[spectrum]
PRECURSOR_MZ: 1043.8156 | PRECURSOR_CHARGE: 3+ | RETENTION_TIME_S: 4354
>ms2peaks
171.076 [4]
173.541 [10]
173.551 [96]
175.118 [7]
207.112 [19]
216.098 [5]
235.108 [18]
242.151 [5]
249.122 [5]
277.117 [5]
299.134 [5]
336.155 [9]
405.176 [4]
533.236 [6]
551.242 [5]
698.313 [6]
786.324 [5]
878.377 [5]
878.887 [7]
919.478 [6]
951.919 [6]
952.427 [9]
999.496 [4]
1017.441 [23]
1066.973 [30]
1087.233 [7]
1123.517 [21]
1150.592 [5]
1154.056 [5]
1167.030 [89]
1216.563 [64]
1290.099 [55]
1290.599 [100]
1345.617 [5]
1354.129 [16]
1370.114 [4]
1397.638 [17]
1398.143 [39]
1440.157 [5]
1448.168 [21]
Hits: {"AYTSQFVSLVMFALMMC[Carbamidomethyl]DDRISMQER": "99%"}
Modified residues: carbamidomethylation on C17; Molecular formula: C134H213N35O41S5; Calculated monoisotopic mass: 3128.4262 Da; Explained intensity: 79%; Bond coverage: 14 of 25; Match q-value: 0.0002; Organism: Mus musculus; Observed mass: 3128.425 Da; Order taken from the database: A1-Y2, A13-L14, M15-D19, R20-E25
Ion assignments: 175.118 is y1 +R; 919.478 is y7; 786.324 is y12++; 878.377 is y14++ +AL; 951.919 is y15++ +F; 1017.441 is y16++ +M; 1066.973 is y17++ +V; 1123.517 is y18++ +L; 1167.030 is y19++ +S; 1216.563 is y20++ +V; 1290.099 is y21++ +F; 1354.129 is y22++ +Q; 1397.638 is y23++ +S; 1448.168 is y24++ +T; 235.108 is b2 +AY; 336.155 is b3 +T; 551.242 is b5 +SQ; 698.313 is b6 +F; 1345.617 is y22-NH3++; 405.176 is b4-H2O; 533.236 is b5-H2O; 207.112 is a2; 216.098 is int. SQ; 878.887 is y14++ M+1; 952.427 is y15++ M+1; 1290.599 is y21++ M+1; 1398.143 is y23++ M+1

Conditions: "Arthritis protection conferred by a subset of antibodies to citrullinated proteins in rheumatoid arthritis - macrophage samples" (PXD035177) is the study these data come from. The biological material was derived from Mus musculus. Experimental condition: material: macrophage protein extract; treatment: LPS stimulation overnight; dose: 500 ng/ml LPS; extract: immunoprecipitation with biotinylated monoclonal antibody. Enzyme used for proteolysis: trypsin. Peptides were fragmented with HCD and the spectra were recorded on Orbitrap Fusion Lumos.